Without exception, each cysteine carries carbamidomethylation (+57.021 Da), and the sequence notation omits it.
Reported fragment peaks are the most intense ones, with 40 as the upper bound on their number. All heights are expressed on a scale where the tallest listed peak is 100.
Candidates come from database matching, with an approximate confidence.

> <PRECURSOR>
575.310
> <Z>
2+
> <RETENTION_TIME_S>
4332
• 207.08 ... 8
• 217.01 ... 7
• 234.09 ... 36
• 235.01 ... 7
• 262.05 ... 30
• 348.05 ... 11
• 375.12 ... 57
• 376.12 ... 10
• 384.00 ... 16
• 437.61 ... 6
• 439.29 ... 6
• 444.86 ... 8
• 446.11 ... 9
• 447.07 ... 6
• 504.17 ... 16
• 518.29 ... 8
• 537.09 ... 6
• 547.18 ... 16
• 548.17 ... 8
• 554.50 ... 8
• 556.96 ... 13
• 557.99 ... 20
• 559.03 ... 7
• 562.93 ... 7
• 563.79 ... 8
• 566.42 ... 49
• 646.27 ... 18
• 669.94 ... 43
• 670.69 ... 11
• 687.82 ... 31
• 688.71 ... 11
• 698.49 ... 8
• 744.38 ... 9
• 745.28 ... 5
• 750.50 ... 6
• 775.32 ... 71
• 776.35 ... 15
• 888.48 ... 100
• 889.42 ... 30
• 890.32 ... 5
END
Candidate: NFIEVTDALK, probability 99%
Mods: none
Calculated mass: 1148.6077 Da
Explained intensity: 64%
Backbone bonds with an ion: 7 of 9
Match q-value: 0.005
Neutral mass: 1148.605 Da
Residues the ladder does not order: D7-A8, L9-K10
Fragment assignments: 446.11 = y4, 547.18 = y5 +T, 646.27 = y6 +V, 775.32 = y7 +E, 888.48 = y8 +I, 444.86 = y8 2+, 518.29 = y9 2+ +F, 262.05 = b2 +NF, 375.12 = b3 +I, 504.17 = b4 +E, 890.32 = b8, 234.09 = a2, 566.42 = precursor-H2O 2+, 376.12 = b3 iso1, 776.35 = y7 iso1, 889.42 = y8 iso1

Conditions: The material is from Pieris rapae rapae. Conditions of this sample: health: wild-caught adult male. The sample was digested using trypsin. Instrument used: Orbitrap Fusion Lumos. Fragmentation used: CID. Expect fragment mass errors of up to 0.5 m/z.